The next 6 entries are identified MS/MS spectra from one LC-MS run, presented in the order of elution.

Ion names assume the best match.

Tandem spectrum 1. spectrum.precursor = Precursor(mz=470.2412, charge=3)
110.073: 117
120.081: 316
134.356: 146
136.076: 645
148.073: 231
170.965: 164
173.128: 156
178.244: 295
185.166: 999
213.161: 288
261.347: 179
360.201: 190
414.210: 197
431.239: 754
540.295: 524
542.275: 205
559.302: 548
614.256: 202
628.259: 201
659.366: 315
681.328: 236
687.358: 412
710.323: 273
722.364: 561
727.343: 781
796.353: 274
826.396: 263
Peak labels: 360.201 is y3 +NAR, 431.239 is y4 +A, 559.302 is y5 +Q, 722.364 is y6 +Y, 540.295 is b5, 687.358 is b6 +F, 414.210 is y4-NH3, 542.275 is y5-NH3, 659.366 is a6, 120.081 is Imm-F, 136.076 is Imm-Y
Top candidate: RPTQGFYQANAR - probable, 90%
Modifications: none; Cleavages seen: 5 of 11; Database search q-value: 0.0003; Source protein: Similarity (CELE_Y110A7A.15, H2KZ41); Stretches of unproven order: R1-G5, N10-R12

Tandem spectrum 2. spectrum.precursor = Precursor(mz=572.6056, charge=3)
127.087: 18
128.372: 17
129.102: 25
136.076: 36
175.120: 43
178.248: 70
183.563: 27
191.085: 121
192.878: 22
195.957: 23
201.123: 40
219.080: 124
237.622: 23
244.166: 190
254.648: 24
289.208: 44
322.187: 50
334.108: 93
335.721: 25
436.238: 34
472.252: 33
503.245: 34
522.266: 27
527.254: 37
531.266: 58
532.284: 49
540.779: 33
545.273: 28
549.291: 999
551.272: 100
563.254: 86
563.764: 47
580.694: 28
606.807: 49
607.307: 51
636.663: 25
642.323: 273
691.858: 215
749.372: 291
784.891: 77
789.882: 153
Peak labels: 175.120 is y1 +R, 322.187 is y5++, 436.238 is y7++ +VE, 549.291 is y9++ +PE, 606.807 is y10++ +D, 642.323 is y11++ +A, 691.858 is y12++ +V, 749.372 is y13++ +D, 784.891 is y14++ +A, 219.080 is b2 +M(ox)A, 334.108 is b3 +D, 540.779 is y9-NH3++, 191.085 is a2, 551.272 is parent-CH4SO+++, 472.252 is int. VESR, 607.307 is y10++ M+1
Top candidate: M(ox)ADVADPEVESRPQR - confident, 99%
Modifications: oxidation on M1; Cleavages seen: 9 of 14; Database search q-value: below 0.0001; Source protein: DeHydrogenases, Short chain (C30G12.2, Q09486); Stretches of unproven order: P7-E8, V9-E10, S11-Q14

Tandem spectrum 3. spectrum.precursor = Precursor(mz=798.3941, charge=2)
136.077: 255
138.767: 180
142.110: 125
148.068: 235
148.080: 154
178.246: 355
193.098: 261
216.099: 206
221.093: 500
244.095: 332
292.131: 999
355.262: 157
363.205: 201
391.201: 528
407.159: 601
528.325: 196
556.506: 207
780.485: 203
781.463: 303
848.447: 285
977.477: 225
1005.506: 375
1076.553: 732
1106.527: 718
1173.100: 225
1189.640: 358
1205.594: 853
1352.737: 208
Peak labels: 848.447 is y7, 977.477 is y8 +E, 1106.527 is y9 +E, 1205.594 is y10 +V, 221.093 is b2 +GY, 292.131 is b3 +A, 391.201 is b4 +V, 193.098 is a2, 363.205 is a4, 136.077 is Imm-Y
Top candidate: GYAVVEEEVTDEKK - probable, 90%
Modifications: none; Cleavages seen: 6 of 13; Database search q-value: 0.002; Source protein: Uncharacterized helicase C28H8.3 (C28H8.3, Q09475); Stretches of unproven order: G1-Y2, E8-K14

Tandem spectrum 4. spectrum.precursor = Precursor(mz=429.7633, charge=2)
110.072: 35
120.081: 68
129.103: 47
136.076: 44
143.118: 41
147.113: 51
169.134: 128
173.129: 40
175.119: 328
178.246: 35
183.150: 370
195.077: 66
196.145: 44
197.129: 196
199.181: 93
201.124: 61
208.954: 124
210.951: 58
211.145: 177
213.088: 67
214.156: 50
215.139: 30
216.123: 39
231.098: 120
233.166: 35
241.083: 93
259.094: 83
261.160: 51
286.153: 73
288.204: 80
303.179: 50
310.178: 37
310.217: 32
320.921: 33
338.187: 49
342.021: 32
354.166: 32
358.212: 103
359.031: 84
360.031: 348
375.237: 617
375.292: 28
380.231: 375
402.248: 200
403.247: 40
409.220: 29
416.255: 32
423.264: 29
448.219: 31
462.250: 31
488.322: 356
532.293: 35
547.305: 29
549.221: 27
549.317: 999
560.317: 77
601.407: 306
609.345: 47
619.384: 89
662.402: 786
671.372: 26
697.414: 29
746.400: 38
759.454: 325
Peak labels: 175.119 is y1 +R, 303.179 is y2 +Q, 402.248 is y3 +V, 549.317 is y4 +F, 662.402 is y5 +L, 759.454 is y6 +P, 380.231 is y6++, 197.129 is b2 +VP, 310.217 is b3 +L, 286.153 is y2-NH3, 532.293 is y4-NH3, 169.134 is a2, 183.150 is int. PL-CO, 211.145 is int. PL, 233.166 is int. LF-CO, 261.160 is int. LF, 358.212 is int. PLF, 120.081 is Imm-F
Top candidate: VPLFVQR - confident, 99%
Modifications: none; Cleavages seen: 6 of 6; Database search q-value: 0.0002; Source protein: ER membrane protein complex subunit 1 (emc-1, H2L0C0); Stretches of unproven order: none

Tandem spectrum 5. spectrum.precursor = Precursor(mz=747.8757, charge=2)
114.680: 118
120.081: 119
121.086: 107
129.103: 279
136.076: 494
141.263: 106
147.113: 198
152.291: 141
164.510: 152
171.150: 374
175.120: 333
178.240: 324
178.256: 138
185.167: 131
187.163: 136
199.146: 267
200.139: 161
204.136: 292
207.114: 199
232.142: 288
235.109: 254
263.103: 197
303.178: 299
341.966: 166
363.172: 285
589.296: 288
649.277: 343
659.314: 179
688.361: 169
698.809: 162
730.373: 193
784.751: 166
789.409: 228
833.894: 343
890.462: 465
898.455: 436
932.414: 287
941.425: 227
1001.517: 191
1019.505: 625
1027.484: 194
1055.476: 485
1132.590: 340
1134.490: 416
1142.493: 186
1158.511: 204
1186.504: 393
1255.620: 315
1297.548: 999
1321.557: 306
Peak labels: 175.120 is y1 +R, 589.296 is y5, 688.361 is y6 +V, 789.409 is y7 +T, 890.462 is y8 +T, 1019.505 is y9 +E, 1132.590 is y10 +L, 235.109 is b2 +YA, 363.172 is b3 +Q, 207.114 is a2, 136.076 is Imm-Y
Top candidate: YAQLETTVGEIDR - confident, 99%
Modifications: none; Cleavages seen: 8 of 12; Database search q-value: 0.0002; Source protein: Pre-mRNA-splicing factor SYF1 (syf-1, P91175); Stretches of unproven order: Y1-A2, G9-D12

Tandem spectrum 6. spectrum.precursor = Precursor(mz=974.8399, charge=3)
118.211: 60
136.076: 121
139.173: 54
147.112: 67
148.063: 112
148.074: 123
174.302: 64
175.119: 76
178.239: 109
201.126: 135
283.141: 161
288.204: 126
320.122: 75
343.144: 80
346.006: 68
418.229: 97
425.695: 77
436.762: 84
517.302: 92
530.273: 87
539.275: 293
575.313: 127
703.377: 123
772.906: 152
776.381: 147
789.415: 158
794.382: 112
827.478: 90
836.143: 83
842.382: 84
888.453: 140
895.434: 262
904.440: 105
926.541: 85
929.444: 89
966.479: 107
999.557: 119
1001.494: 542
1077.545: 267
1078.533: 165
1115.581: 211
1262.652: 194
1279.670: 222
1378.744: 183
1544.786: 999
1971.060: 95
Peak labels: 175.119 is y1 +R, 288.204 is y2 +L, 575.313 is y5 +SAE, 703.377 is y6 +Q, 888.453 is y8 +NA, 1115.581 is y10 +LN, 1262.652 is y11 +F, 1544.786 is y14 +PGQ, 794.382 is b7, 895.434 is b8 +T, 1279.670 is b12, 1378.744 is b13 +V, 776.381 is b7-H2O, 1077.545 is b10-H2O, 539.275 is b10-H2O++, 201.126 is int. IS, 283.141 is int. PGQ
Top candidate: VDHTPPFTISIAVPGQFLNNAQSAELR - probable, 90%
Modifications: none; Cleavages seen: 11 of 26; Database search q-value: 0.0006; Source protein: Putative methyltransferase spot-1 (spot-1, Q10950); Stretches of unproven order: V1-F7, I9-A12, P14-Q16, L18-N19, N20-A21, S23-E25

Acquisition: The biological material was derived from Caenorhabditis elegans. About 1,500 worms per replicate were lysed with SDS/guanidinium buffer, sonicated with glass beads, reduced, alkylated and digested by SP3. Label-free DDA HCD nanoLC-MS/MS used a 2 h gradient on a 50 cm C18 column with an Orbitrap Fusion Lumos. Recorded for this sample: material: whole body; genotype: wild type; treatment: Pseudomonas lurida MYb11; time: 12 h post L4 (young adult); medium: peptone-free medium plates. Enzymatic digestion was performed using trypsin. Fragmentation was carried out by HCD, with Orbitrap Fusion Lumos as the instrument.